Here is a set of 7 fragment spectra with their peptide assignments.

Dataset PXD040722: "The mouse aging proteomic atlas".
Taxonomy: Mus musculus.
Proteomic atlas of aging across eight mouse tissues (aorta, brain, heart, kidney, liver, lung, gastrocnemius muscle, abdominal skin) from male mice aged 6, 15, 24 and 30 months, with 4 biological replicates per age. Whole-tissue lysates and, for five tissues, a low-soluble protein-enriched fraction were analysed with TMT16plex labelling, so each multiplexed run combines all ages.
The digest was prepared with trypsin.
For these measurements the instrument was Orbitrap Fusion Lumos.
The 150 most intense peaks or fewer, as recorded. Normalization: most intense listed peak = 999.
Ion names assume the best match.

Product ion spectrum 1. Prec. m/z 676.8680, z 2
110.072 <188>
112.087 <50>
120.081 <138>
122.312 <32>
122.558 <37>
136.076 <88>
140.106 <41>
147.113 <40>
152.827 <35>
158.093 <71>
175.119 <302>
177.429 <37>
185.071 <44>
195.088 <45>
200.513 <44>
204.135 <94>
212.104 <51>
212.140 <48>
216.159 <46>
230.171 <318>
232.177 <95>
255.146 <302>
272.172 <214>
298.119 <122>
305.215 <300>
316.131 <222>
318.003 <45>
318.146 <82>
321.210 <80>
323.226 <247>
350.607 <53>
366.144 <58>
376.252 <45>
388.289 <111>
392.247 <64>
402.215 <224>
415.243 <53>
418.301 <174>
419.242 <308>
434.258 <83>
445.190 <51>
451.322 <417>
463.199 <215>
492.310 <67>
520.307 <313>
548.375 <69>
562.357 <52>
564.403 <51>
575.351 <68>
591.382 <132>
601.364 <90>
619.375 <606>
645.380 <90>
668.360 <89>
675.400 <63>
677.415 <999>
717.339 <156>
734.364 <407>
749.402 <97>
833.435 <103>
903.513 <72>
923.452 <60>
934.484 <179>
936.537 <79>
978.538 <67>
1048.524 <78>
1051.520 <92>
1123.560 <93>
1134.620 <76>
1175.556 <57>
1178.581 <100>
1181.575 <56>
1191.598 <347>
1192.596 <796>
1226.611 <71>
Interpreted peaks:
y1 +R	175.119
y2 +P	272.172
y3 +F	419.242
y5 +PW[+31.9898]	734.364
y6 +V	833.435
b2 +[+304.2071]-NT	520.307
b3 +V	619.375
y1-NH3	158.093
y2-NH3	255.146
y3-NH3	402.215
y5-NH3	717.339
b3-H2O	601.364
a2	492.310
a3	591.382
prec-NH3²⁺	668.360
int. PW[+31.9898]F	463.199
imm(R-NH3)	112.087
imm(F)	120.081
tag ion	305.215
Hits: {"[+304.2071]-NTVPW[+31.9898]FPR": 0.90}
Precursor mass error: +0.4 ppm | Bond coverage: 5 of 7 | Protein: Phenylalanine-4-hydroxylase (Pah, P16331) | Position in protein: 116-123 | Taxon: Mus musculus | Order not shown by the fragments: N1-T2, P4-W5

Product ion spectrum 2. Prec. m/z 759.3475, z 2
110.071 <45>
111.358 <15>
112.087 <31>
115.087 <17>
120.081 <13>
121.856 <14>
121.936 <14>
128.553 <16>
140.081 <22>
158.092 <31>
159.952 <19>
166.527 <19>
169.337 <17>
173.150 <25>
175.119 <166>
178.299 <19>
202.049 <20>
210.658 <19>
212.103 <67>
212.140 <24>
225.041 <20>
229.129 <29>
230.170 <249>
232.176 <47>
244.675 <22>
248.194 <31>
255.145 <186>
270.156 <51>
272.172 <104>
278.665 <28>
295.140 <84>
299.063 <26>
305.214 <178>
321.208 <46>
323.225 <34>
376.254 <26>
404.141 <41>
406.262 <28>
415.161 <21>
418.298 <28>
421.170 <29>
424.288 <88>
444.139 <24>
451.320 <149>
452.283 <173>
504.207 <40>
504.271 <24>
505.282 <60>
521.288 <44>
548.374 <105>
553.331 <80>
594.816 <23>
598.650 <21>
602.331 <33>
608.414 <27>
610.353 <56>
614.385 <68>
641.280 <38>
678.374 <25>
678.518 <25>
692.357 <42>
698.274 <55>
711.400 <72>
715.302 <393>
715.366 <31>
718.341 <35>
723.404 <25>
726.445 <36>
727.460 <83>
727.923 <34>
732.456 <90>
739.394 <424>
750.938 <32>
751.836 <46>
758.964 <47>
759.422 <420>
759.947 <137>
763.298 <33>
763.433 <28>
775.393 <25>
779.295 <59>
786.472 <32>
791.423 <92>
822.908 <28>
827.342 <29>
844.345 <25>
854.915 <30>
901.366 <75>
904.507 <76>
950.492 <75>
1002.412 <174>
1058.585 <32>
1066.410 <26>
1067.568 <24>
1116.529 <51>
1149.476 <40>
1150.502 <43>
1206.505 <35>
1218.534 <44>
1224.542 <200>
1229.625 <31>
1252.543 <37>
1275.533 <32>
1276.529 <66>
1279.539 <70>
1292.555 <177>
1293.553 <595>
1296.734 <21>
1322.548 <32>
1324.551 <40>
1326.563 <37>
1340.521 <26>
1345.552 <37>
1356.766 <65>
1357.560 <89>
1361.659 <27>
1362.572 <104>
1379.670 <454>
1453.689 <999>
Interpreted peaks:
y1 +R	175.119
y2 +P	272.172
y3 +C[+45.9877]	421.170
y6 +PNM[+15.9949]	779.295
y9 +TGE	1066.410
b1 +[+304.2071]-F	452.283
b2 +T	553.331
b3 +G	610.353
b4 +E	739.394
b6 +PN	950.492
y1-NH3	158.092
y2-NH3	255.145
y3-NH3	404.141
y4-CH4SO	504.207
y6-CH4SO	715.302
y7-CH4SO	844.345
y8-CH4SO	901.366
y9-CH4SO	1002.412
a1	424.288
a4	711.400
imm(R-NH3)	112.087
imm(F)	120.081
tag ion	305.214
Hits: {"[+304.2071]-FTGEPNM[+15.9949]C[+45.9877]PR": 0.90}
Protein: Cysteine-rich protein 2 (Crip2, Q9DCT8) | Position in protein: 119-128 | Taxon: Mus musculus

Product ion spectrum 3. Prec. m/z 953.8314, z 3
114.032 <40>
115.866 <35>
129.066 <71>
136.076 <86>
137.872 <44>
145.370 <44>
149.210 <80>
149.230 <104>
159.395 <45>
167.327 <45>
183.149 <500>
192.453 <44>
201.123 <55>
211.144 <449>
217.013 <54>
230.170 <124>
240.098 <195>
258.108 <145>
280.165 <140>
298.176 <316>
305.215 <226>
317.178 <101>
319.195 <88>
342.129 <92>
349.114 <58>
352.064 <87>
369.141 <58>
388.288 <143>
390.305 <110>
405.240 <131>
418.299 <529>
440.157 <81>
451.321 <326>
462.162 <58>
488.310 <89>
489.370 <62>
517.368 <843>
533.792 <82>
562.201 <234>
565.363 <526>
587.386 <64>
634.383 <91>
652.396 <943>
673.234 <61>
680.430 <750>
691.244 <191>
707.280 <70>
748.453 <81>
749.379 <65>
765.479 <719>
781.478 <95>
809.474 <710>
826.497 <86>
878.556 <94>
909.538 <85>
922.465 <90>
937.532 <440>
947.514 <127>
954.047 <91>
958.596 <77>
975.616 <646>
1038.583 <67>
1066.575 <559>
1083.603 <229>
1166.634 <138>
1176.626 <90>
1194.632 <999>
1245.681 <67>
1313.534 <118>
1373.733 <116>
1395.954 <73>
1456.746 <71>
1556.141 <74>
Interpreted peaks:
y1 +K[+304.2071]	451.321
y2 +N	565.363
y3 +S	652.396
y4 +L	765.479
y5 +I	878.556
y6 +P	975.616
y6²⁺	488.310
b1 +[+304.2071]-L	418.299
b2 +V	517.368
b3 +Y	680.430
b4 +E	809.474
b5 +Q	937.532
b6 +E	1066.575
b7 +Q	1194.632
y3-H2O	634.383
y4-NH3	748.453
y6-NH3	958.596
b7-H2O	1176.626
a1	390.305
a2	489.370
a4	781.478
a5	909.538
a6	1038.583
a7	1166.634
int. PL-CO	183.149
int. LS	201.123
int. PL	211.144
int. EQ-H2O	240.098
int. EQ	258.108
int. PLS-H2O	280.165
int. PLS	298.176
int. DEP	342.129
int. SC[+45.9877]D	352.064
int. PLSC[+45.9877]D	562.201
int. PLSC[+45.9877]DE	691.244
imm(Y)	136.076
tag ion	305.215
Hits: {"[+304.2071]-LVYEQEQPLSC[+45.9877]DEPILSNK[+304.2071]": 0.90}
Protein: Phosphatidylethanolamine-binding protein 1 (Pebp1, P70296) | Position in protein: 123-141 | Taxon: Mus musculus

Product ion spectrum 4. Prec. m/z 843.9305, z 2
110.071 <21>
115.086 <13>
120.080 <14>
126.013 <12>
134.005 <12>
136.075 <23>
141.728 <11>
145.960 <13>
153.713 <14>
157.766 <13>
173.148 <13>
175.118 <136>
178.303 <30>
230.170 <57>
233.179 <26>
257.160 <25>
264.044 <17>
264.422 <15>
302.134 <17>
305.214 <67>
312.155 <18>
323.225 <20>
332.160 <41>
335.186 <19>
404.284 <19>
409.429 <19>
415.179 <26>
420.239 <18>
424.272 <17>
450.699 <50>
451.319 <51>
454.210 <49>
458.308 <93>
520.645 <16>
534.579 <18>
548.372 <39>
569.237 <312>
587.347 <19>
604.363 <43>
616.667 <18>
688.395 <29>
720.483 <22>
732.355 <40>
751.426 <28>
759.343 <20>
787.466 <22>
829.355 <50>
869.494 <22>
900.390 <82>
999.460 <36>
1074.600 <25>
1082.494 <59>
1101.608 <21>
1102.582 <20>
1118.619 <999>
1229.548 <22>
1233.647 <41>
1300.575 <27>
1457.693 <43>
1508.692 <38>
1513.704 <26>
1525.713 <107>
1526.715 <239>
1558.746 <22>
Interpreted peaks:
y1 +R	175.118
y4 +AIV	458.308
y5 +E	587.347
y6 +T	688.395
y7 +V	787.466
y10 +PYA	1118.619
y11 +D	1233.647
b1 +[+304.2071]-C[+45.9877]	454.210
b2 +D	569.237
b4 +PY	829.355
b5 +A	900.390
b6 +V	999.460
b8 +TE	1229.548
b9 +A	1300.575
y2-NH3	257.160
b7-H2O	1082.494
int. TEA	302.134
int. PYA	332.160
imm(Y)	136.075
tag ion	305.214
Hits: {"[+304.2071]-C[+45.9877]DPYAVTEAIVR": 0.90}

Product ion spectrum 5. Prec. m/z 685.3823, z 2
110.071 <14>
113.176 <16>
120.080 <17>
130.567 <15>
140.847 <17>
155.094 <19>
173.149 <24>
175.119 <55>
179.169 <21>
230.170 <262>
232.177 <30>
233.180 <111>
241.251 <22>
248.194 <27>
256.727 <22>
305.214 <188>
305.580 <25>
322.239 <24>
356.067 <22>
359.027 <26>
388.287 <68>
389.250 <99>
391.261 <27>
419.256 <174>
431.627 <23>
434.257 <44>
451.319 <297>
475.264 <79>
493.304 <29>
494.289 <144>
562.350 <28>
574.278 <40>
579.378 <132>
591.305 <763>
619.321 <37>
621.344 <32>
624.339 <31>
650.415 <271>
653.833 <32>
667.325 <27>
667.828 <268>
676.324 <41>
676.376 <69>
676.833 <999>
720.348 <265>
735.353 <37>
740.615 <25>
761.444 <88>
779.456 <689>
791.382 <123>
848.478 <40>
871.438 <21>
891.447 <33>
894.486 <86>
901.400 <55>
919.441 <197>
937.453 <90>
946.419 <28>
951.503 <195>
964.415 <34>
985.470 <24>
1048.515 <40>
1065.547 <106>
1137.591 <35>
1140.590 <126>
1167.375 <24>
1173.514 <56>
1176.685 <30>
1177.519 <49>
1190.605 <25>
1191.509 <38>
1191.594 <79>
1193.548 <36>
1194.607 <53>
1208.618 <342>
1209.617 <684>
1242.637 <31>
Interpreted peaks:
y1 +K[+304.2071]	451.319
y2 +Q	579.378
y3 +A	650.415
y4 +E	779.456
y5 +N[+0.9840]	894.486
y6 +G	951.503
b1 +[+304.2071]-N	419.256
b3 +GN[+0.9840]	591.305
b4 +E	720.348
b5 +A	791.382
b6 +Q	919.441
y2-NH3	562.350
y4-H2O	761.444
b3-NH3	574.278
a1	391.261
a6	891.447
prec-H2O²⁺	676.376
tag ion	305.214
Hits: {"[+304.2071]-NGN[+0.9840]EAQK[+304.2071]": 0.99}
Precursor mass error: +0.4 ppm | Bond coverage: 6 of 6 | Protein: Isovaleryl-CoA dehydrogenase, mitochondrial (Ivd, Q9JHI5) | Position in protein: 141-147 | Taxon: Mus musculus | Order not shown by the fragments: none

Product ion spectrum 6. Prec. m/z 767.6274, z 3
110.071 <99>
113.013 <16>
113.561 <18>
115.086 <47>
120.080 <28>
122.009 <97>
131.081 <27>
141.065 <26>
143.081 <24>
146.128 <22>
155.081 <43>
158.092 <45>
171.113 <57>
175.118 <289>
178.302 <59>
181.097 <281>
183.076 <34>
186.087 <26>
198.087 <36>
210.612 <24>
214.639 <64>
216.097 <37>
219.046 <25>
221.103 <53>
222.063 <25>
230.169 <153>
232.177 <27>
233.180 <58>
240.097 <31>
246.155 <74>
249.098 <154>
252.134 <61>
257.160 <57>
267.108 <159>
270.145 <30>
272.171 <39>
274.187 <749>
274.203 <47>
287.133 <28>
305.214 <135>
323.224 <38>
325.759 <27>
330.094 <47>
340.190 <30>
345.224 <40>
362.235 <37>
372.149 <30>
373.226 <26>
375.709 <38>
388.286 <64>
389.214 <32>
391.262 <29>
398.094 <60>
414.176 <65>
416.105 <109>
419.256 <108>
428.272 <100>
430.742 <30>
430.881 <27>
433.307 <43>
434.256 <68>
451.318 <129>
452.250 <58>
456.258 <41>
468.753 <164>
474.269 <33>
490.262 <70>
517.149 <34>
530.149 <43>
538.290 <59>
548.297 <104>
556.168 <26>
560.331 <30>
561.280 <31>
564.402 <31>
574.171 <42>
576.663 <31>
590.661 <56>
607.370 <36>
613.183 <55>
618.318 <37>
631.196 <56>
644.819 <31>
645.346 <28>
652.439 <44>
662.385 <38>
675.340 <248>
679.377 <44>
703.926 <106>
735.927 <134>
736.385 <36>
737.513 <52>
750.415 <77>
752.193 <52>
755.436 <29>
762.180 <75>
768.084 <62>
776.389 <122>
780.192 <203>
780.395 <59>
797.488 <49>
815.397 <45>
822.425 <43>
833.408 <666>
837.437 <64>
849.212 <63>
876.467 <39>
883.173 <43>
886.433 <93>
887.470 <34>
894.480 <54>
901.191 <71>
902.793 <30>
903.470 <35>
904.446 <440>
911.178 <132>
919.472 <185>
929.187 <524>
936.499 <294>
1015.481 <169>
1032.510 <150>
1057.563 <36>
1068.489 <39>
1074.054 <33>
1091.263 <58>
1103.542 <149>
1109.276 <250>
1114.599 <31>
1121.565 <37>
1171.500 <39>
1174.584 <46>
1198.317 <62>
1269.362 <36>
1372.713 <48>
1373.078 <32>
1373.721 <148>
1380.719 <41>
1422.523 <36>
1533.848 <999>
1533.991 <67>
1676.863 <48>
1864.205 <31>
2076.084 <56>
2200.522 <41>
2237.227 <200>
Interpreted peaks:
y1 +R	175.118
y2 +V	274.187
y3 +D	389.214
y4 +T	490.262
y5 +Q	618.318
y6 +G	675.340
y7 +T	776.389
y8 +G	833.408
y9 +A	904.446
y10 +Q	1032.510
y11 +A	1103.542
y12 +A	1174.584
b2 +EH	267.108
b3 +C[+45.9877]	416.105
b4 +T	517.149
b5 +G	574.171
b6 +G	631.196
b7 +C[+45.9877]	780.192
b8 +C[+45.9877]	929.187
b11 +PTA	1198.317
b12 +A	1269.362
y1-NH3	158.092
y2-NH3	257.160
y8-H2O	815.397
y9-H2O	886.433
y10-NH3	1015.481
b2-H2O	249.098
b3-H2O	398.094
b5-H2O	556.168
b6-H2O	613.183
b7-H2O	762.180
b8-H2O	911.178
b10-H2O	1109.276
b11-H2O²⁺	590.661
a7	752.193
a8	901.191
int. AA-CO	115.086
int. AA	143.081
int. GQ	186.087
int. TGG-H2O	198.087
int. TGG	216.097
int. PTA-H2O	252.134
int. PTA	270.145
int. TGQ	287.133
imm(H)	110.071
Hits: {"EHC[+45.9877]TGGC[+45.9877]C[+45.9877]PTAAQAGTGQTDVR": 0.90}

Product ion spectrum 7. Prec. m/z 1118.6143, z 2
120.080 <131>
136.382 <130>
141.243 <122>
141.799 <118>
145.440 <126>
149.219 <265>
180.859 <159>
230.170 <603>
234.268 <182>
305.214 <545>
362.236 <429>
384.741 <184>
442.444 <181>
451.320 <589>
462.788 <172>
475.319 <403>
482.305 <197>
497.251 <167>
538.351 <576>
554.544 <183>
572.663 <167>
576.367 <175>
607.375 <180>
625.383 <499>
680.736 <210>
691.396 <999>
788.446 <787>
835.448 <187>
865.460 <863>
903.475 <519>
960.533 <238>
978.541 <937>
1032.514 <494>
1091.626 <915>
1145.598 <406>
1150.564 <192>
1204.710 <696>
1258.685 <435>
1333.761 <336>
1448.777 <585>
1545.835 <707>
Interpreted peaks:
y1 +K[+304.2071]	451.320
y2 +S	538.351
y3 +S	625.383
y4 +Y	788.446
y5 +D	903.475
y6 +E	1032.514
y7 +L	1145.598
y8 +L	1258.685
y11 +SSL	1545.835
b1 +[+304.2071]-G	362.236
b2 +L	475.319
b3 +T	576.367
b4 +D	691.396
b6 +SS	865.460
b7 +L	978.541
b8 +L	1091.626
b9 +L	1204.710
b10 +E	1333.761
b11 +D	1448.777
y3-H2O	607.375
b7-H2O	960.533
tag ion	305.214
Hits: {"[+304.2071]-GLTDSSLLLEDYSSK[+304.2071]": 0.99}
Precursor mass error: +0.4 ppm | Bond coverage: 13 of 14 | Protein: Myomesin-1 (Myom1, Q62234) | Position in protein: 108-122 | Taxon: Mus musculus | Order not shown by the fragments: none